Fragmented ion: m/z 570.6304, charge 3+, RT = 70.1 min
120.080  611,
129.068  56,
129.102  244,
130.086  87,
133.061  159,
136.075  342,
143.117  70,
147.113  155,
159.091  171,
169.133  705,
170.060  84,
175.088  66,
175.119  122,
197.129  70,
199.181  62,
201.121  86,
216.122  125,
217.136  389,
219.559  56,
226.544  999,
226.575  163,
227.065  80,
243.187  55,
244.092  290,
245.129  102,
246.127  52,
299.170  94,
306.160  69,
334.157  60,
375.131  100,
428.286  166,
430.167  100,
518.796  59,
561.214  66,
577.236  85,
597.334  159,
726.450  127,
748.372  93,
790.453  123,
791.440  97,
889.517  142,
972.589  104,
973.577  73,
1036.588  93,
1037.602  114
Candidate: LMDQWFVSM[+15.9949]KPLAK - 0.90
Mods: oxidation on M9 | Calculated monoisotopic mass: 1708.8681 Da | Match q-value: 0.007 | Organism: Fervidobacterium changbaicum
Annotated peaks: 120.080 imm F | 217.136 a2 | 129.102 y1-H2O | 159.091 imm W | 428.286 y4 | 147.113 y1 | 889.517 y8 | 726.450 y7-CH4SO | 790.453 y7 | 972.589 y9-CH4SO | 245.129 b2 | 375.131 int MDQ | 1036.588 y9 | 130.086 y1-NH3 | 201.121 y2-NH3 | 577.236 int DQWF | 561.214 int MDQW | 518.796 y9(2+)

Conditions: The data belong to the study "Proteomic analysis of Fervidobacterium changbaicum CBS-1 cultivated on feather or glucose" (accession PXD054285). Sample: Fervidobacterium changbaicum. enzyme=trypsin. Acquisition instrument: Orbitrap Exploris 480.